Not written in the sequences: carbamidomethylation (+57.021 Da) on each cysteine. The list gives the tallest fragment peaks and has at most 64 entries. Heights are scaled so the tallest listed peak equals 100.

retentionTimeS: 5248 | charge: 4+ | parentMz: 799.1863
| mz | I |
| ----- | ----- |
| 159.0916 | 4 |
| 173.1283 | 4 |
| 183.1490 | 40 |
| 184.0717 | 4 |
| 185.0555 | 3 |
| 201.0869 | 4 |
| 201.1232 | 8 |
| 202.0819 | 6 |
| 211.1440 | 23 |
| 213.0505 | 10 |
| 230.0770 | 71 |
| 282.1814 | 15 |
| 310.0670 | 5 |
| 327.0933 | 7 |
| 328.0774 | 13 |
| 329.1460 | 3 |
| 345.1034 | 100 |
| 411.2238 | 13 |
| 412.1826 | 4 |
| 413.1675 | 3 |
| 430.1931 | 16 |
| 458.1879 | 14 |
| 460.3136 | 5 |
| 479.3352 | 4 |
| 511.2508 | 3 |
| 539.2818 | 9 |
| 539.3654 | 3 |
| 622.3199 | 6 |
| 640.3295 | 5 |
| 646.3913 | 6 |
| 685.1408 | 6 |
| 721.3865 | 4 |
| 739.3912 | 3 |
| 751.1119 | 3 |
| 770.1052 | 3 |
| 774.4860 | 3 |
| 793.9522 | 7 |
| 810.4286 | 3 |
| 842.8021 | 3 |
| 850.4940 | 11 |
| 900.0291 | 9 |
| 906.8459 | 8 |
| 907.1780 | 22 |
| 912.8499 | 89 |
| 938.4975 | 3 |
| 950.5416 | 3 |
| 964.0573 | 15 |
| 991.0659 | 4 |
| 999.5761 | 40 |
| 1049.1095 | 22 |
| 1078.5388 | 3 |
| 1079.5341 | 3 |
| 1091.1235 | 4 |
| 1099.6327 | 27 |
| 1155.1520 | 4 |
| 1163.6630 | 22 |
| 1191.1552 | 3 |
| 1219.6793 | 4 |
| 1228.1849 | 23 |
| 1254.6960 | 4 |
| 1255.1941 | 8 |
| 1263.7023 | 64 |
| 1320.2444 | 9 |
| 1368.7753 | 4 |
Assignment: NDDIPIAEQTVAQVLQSAREQLKWSILK
Match confidence: firm, 99%
Molecular formula: C141H233N39O45
Theoretical neutral mass: 3192.7143 Da
Share of listed intensity explained: 88%
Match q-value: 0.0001
Ions assigned: immonium W = 159.0916, internal TV-CO = 173.1283, internal IP-CO = 183.1490, internal AE = 201.0869, internal TV = 201.1232, a2 = 202.0819, internal IP = 211.1440, b2-NH3 = 213.0505, b2 = 230.0770, internal PIA = 282.1814, b3-H2O = 327.0933, b3-NH3 = 328.0774, internal AEQ = 329.1460, b3 = 345.1034, internal PIAE = 411.2238, a4 = 430.1931, b4 = 458.1879, y4 = 460.3136, internal PIAEQ = 539.2818, internal PIAEQT = 640.3295, y5 = 646.3913, y6 = 774.4860, y13^2+ = 793.9522, y22^3+ = 842.8021, y14^2+ = 850.4940, y15^2+ = 900.0291, y24^3+ = 912.8499, y25^3+ = 950.5416, y16^2+ = 964.0573, y17-NH3^2+ = 991.0659, y17^2+ = 999.5761, y18^2+ = 1049.1095, y19-NH3^2+ = 1091.1235, y19^2+ = 1099.6327, y20-NH3^2+ = 1155.1520, y20^2+ = 1163.6630, y21-NH3^2+ = 1219.6793, y21^2+ = 1228.1849, y22-H2O^2+ = 1254.6960, y22-NH3^2+ = 1255.1941, y22^2+ = 1263.7023, y23^2+ = 1320.2444, y24^2+ = 1368.7753

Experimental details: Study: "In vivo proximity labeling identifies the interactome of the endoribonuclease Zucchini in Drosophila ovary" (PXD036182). The sample was prepared from Drosophila melanogaster. Conditions of this sample: material: ovary; genotype: transgenic Zucchini-TurboID; treatment: bait: Zucchini-TurboID; extract: streptavidin-enriched biotinylated peptides. Proteins were digested with trypsin. The mass spectrometer used was Orbitrap Eclipse, with HCD as the fragmentation method.